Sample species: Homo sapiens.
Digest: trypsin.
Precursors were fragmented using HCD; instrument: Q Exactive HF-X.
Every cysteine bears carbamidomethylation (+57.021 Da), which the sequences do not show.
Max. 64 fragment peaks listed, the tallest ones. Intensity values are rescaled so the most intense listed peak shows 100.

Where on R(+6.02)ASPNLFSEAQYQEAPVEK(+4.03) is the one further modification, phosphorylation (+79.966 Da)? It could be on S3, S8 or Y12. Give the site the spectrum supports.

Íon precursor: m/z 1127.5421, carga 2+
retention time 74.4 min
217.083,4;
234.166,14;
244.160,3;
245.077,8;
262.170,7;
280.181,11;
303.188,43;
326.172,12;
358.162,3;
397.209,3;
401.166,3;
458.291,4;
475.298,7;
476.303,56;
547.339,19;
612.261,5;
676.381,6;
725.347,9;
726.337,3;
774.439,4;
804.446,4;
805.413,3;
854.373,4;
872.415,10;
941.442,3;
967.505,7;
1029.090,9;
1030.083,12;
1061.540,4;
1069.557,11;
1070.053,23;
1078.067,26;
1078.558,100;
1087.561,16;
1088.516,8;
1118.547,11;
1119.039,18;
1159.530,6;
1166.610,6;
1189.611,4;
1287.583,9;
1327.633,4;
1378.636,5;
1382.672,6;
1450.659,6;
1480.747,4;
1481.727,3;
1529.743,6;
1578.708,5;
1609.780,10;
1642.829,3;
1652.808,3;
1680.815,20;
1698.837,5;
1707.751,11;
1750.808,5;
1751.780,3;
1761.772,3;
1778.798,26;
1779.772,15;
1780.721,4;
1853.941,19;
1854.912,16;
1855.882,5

The modification must be on S3, not on S8, to fit b6 at 725.347, b7 at 872.415 and y16 at 1853.941. Checked against b7 at 872.415, b11 at 1287.583 and y16 at 1853.941: S3 fits, no fit for Y12. Site assignment: S3 (R(+6.02)AS(+79.97)PNLFSEAQYQEAPVEK(+4.03)).

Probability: 99%
Peak labels: precursor-H3PO4^2 = 1078.558, y4 = 476.303, b3-H3PO4 = 303.188, b15 = 1778.798, b15-H3PO4 = 1680.815, y16 = 1853.941, y5 = 547.339, precursor-NH3^2 = 1119.039, b2 = 234.166, int(PVE) = 326.172, y2 = 280.181, precursor-H2O^2 = 1118.547, b14 = 1707.751, b14-H3PO4 = 1609.780, b7 = 872.415, b11 = 1287.583, b6 = 725.347, y8 = 967.505, y2-H2O = 262.170, y12 = 1382.672, b12 = 1450.659, b10 = 1159.530, y10 = 1166.610, y6 = 676.381, y13 = 1529.743, b13 = 1578.708, b5 = 612.261, y4-H2O = 458.291, b13-H3PO4 = 1480.747, y7 = 804.446, b14^2 = 854.373, b10-H3PO4 = 1061.540, b11-H3PO4 = 1189.611, b7-H3PO4 = 774.439, int(SE) = 217.083, b15-NH3 = 1761.772, b8-H2O = 941.442, int(EAPV) = 397.209, b3 = 401.166, y14 = 1642.829